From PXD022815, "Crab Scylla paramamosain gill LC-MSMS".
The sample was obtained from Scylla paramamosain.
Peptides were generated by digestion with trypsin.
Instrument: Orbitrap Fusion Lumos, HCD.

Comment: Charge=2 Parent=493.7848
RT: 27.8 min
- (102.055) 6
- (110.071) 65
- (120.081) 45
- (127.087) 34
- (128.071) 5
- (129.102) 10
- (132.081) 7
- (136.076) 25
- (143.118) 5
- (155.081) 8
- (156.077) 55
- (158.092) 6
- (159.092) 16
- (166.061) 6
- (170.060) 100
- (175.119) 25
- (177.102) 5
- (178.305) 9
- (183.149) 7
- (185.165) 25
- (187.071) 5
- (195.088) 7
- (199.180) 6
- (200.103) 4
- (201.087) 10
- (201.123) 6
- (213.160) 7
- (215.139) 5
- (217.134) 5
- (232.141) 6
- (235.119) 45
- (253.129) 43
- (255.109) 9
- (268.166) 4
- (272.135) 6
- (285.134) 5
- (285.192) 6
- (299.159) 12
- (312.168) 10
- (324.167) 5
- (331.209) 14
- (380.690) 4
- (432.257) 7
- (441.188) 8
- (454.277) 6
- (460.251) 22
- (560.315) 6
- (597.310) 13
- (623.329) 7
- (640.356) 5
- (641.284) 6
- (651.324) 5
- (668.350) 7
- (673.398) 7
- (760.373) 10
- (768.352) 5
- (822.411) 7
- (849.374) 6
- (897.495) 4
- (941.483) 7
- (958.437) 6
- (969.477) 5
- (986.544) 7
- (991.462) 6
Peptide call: EAILQGLSR (prob. 0.90)
Mods: none
Monoisotopic mass: 985.5556 Da
Error: -0.6 ppm
Bonds covered: 5 of 8
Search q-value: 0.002
Precursor neutral mass: 985.555 Da
Order not fixed by the main ion series: E1-A2, G6-S8
Annotated peaks:
102.055: a1
158.092: y1-NH3
175.119: y1
201.087: b2
432.257: y4
560.315: y5
673.398: y6